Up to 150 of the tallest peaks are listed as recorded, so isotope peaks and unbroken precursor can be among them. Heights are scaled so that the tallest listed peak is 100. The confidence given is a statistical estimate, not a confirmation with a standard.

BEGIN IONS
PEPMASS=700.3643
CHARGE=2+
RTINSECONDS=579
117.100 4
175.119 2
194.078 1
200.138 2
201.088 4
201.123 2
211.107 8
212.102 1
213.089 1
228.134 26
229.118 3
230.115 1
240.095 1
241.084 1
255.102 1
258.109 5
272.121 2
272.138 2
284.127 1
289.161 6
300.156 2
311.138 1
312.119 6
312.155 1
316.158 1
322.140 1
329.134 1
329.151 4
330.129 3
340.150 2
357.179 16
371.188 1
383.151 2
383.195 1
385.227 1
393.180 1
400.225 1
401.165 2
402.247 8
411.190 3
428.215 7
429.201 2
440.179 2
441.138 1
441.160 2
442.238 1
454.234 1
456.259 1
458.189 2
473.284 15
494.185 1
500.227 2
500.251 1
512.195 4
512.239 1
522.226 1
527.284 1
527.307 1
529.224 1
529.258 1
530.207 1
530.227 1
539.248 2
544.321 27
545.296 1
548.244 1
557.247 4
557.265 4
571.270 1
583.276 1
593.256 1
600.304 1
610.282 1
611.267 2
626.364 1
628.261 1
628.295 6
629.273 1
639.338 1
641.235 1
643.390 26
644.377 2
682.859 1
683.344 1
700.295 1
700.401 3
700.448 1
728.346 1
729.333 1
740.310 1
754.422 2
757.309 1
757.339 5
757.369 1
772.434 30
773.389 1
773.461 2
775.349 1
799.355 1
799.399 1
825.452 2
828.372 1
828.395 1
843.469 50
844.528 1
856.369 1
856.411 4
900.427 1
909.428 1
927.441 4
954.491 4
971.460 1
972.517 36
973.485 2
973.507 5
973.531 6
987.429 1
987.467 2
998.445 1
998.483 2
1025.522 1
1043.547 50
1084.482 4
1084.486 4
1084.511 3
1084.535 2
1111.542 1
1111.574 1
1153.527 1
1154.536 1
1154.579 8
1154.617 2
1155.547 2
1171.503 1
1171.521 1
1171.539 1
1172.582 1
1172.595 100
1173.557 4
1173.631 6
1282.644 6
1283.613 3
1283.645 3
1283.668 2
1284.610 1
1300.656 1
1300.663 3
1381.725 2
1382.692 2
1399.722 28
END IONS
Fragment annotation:
- y_1, 175.119
- a_2, 200.138
- EA internal, 201.088
- EV-28 internal, 201.123
- b_2-17, 211.107
- b_2, 228.134
- EV internal, 229.118
- QE-28 internal, 230.115
- QE internal, 258.109
- y_2-17, 272.138
- y_2, 289.161
- AEV internal, 300.156
- EAE-18 internal, 312.119
- EAE internal, 330.129
- b_3-17, 340.150
- b_3, 357.179
- EAEA internal, 401.165
- y_3, 402.247
- b_4-17, 411.190
- b_4, 428.215
- EAEV internal, 429.201
- y_4-17, 456.259
- QEAE internal, 458.189
- y_4, 473.284
- b_5-18, 539.248
- y_5, 544.321
- b_5, 557.265
- a_6, 600.304
- b_6-18, 610.282
- b_6-17, 611.267
- y_6-17, 626.364
- b_6, 628.295
- y_6, 643.390
- b_7-17, 740.310
- y_7-18, 754.422
- b_7, 757.339
- y_7, 772.434
- y_8-18, 825.452
- y_8, 843.469
- b_8, 856.411
- b_9-18, 909.428
- b_9, 927.441
- y_9-18, 954.491
- y_9, 972.517
- b_10, 998.483
- y_10, 1043.547
- b_11, 1111.574
- y_11-18, 1154.579
- y_11, 1172.595
- y_12-18, 1282.644
- y_12-17, 1283.613
- y_12-18 isotope, 1283.645
- y_12-17 isotope, 1284.610
- y_12, 1300.663
- prec, 1399.722
Best hit: VQEAEAEVAALNR, very strong, 99%
Modified residues: none
Calculated monoisotopic mass: 1398.7103 Da
Intensity explained: 80%
Bonds covered: 12 of 12
Source protein: Tropomyosin (A0A913I5V3)
Location: 78-90
Protein's organism: Strongyloides stercoralis
Neutral mass: 1398.714 Da
Residues the ladder does not order: none

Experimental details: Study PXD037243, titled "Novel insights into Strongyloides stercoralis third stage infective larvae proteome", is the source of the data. The sample originates from Strongyloides stercoralis. The study characterises the proteome of Strongyloides stercoralis infective third-stage larvae (iL3) cultured from the stool of an infected person. Identified proteins were annotated by GO and InterPro terms and screened for low homology and predicted B-cell epitopes to propose serodiagnostic candidates. There is no comparison between conditions. Proteins were subjected to digestion with trypsin. Recorded on TripleTOF 5600.